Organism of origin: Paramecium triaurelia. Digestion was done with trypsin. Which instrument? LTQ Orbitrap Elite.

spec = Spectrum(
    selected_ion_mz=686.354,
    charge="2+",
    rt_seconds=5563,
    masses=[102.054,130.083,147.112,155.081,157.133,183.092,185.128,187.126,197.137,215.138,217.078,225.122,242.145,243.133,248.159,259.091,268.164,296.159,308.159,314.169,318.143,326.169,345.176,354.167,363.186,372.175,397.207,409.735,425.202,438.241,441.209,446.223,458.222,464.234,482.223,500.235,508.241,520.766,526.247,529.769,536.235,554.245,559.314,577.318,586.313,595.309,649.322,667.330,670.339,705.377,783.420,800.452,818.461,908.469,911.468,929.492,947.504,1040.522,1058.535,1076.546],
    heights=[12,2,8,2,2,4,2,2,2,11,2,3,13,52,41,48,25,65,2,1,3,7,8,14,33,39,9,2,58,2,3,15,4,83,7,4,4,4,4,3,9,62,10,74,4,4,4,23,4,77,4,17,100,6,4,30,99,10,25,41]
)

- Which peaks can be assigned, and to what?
  147.112 (y(1) +K), 248.159 (y(2) +T), 363.186 (y(3) +D), 464.234 (y(4) +T), 577.318 (y(5) +I), 705.377 (y(6) +Q), 818.461 (y(7) +L), 409.735 (y(7)(2+)), 947.504 (y(8) +E), 1076.546 (y(9) +E), 296.159 (b(3) +(pyro)-QAL), 425.202 (b(4) +E), 554.245 (b(5) +E), 667.330 (b(6) +L), 908.469 (b(8) +QI), 345.176 (y(3)-H2O), 446.223 (y(4)-H2O), 800.452 (y(7)-H2O), 929.492 (y(8)-H2O), 1058.535 (y(9)-H2O), 529.769 (y(9)-H2O(2+)), 586.313 (y(10)-H2O(2+)), 536.235 (b(5)-H2O), 649.322 (b(6)-H2O), 155.081 (a(2)), 268.164 (a(3)), 397.207 (a(4)), 526.247 (a(5)), 157.133 (int(AL-CO)), 185.128 (int(AL)), 215.138 (int(IT)), 225.122 (int(LE-H2O)), 243.133 (int(LE)), 259.091 (int(EE)), 314.169 (int(ALE)), 354.167 (int(LEE-H2O)), 372.175 (int(LEE)), 458.222 (int(QITD)), 500.235 (int(EELQ)), 102.054 (Imm-E)

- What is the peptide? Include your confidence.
  (pyro)-QALEELQITDTK [confident, 99%]

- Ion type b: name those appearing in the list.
  b3, b4, b5, b6 and b8.